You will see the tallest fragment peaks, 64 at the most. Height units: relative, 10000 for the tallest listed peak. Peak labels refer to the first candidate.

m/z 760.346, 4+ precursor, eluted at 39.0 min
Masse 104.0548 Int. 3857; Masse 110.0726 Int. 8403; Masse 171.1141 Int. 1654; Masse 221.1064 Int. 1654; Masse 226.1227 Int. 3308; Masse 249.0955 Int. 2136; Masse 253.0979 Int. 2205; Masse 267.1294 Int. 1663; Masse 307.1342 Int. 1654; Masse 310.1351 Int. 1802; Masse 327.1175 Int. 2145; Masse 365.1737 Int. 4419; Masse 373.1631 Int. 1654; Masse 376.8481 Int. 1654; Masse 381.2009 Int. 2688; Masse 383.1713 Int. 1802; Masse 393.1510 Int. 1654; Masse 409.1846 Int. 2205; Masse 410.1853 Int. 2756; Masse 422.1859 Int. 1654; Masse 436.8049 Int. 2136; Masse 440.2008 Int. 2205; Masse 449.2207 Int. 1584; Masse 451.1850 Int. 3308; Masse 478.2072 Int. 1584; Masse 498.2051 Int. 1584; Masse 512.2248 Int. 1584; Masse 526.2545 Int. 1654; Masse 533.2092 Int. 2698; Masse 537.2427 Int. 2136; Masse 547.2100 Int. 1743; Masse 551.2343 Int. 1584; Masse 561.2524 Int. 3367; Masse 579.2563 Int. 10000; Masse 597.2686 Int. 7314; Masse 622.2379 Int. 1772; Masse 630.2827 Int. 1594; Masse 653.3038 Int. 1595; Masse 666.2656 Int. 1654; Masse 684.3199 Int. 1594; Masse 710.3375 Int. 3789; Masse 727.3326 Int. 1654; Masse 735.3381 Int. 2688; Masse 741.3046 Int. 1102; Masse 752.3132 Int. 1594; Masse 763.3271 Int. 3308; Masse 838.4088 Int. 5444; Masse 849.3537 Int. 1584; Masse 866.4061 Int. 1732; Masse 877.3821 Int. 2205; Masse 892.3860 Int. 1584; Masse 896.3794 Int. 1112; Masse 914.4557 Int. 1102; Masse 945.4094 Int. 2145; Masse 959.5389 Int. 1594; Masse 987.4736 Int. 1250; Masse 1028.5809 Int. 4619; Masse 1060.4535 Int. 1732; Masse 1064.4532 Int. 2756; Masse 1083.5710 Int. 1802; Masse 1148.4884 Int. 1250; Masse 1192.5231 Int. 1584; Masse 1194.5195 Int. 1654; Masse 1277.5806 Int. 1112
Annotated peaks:
m/z 877.38: y_24+++
m/z 253.10: b_2+ +HD
m/z 409.18: b_4+ +GV
m/z 597.27: b_6+ +ST
m/z 710.34: b_7+ +L
m/z 838.41: b_8+ +Q
m/z 866.41: b_16++
m/z 892.39: y_8-NH3+
m/z 561.25: y_10-H2O++
m/z 1192.52: y_11-H2O+
m/z 478.21: b_5-H2O+
m/z 579.26: b_6-H2O+
m/z 104.05: Imm-M
m/z 110.07: Imm-H
Putative peptide: HDGVSTLQMPSDTPQHPAETPEHSNTQP
Estimated confidence: about even, 60%
Could also be: none

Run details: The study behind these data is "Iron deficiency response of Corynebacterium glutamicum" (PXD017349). The sample material stems from Corynebacterium glutamicum ATCC 13032. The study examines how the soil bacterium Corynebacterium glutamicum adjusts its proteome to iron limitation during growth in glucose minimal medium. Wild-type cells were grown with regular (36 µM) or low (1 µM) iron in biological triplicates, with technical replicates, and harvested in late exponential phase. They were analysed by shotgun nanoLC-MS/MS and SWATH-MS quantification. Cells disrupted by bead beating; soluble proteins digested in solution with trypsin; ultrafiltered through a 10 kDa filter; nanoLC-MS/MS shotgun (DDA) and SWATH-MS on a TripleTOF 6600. Recorded for this sample: strain: ATCC 13032; genotype: wild type; material: cells; medium: glucose minimal medium; time: late exponential phase; treatment: regular iron; dose: 36 µM iron. The proteins underwent trypsin digestion. Analysis was carried out on TripleTOF 6600.